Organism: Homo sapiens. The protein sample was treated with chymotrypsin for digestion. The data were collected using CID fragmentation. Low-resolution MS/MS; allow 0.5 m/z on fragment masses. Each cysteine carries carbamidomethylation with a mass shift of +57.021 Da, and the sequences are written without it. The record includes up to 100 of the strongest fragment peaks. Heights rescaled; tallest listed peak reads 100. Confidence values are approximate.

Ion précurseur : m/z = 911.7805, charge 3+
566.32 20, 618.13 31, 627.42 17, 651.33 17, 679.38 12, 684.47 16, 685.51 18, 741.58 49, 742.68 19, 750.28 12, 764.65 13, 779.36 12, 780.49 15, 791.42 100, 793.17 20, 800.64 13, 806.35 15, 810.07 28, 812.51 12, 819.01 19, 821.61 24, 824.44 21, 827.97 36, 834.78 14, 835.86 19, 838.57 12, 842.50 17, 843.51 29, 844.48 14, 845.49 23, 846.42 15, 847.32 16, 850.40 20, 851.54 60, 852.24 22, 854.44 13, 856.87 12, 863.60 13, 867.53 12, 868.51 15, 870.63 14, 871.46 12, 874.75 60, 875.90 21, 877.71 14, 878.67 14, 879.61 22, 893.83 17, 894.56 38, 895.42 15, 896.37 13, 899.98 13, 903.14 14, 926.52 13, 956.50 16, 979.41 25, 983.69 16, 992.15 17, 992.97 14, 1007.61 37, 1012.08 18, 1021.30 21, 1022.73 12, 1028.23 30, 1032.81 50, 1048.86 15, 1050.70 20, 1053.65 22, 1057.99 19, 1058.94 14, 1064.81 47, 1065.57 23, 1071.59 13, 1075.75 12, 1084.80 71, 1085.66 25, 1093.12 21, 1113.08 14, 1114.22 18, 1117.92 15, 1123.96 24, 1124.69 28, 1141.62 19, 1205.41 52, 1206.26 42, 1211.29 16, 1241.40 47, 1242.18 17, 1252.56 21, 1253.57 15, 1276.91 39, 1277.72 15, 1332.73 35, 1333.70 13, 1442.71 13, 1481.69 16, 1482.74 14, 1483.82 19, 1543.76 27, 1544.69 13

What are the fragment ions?
566.32 [y6] | 679.38 [y7] | 750.28 [y8] | 879.61 [y9] | 1481.69 [y14] | 741.58 [y14++] | 779.36 [b7] | 850.40 [b8] | 979.41 [b9] | 1028.23 [b19++] | 1084.80 [b20++] | 1113.08 [b21++] | 1205.41 [b23++] | 1241.40 [b24++] | 827.97 [b24+++] | 1276.91 [b25++] | 851.54 [b25+++] | 1252.56 [b12 or y12-NH3] | 1482.74 [y14 13C]

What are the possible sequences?
RAQPVQVAEGSEPDGFWEALGGKAAY 99%

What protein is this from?
Gelsolin (GSN, P06396), residues 626 to 651.

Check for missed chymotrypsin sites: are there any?
3; cleavage was missed after F16, W17 and L20.

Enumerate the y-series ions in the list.
y6, y7, y8, y9 and y14.

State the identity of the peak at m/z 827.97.
The identity of the m/z 827.97 peak is b24+++: the first 24 residues (RAQPVQVAEGSEPDGFWEALGGKA), charge 3+.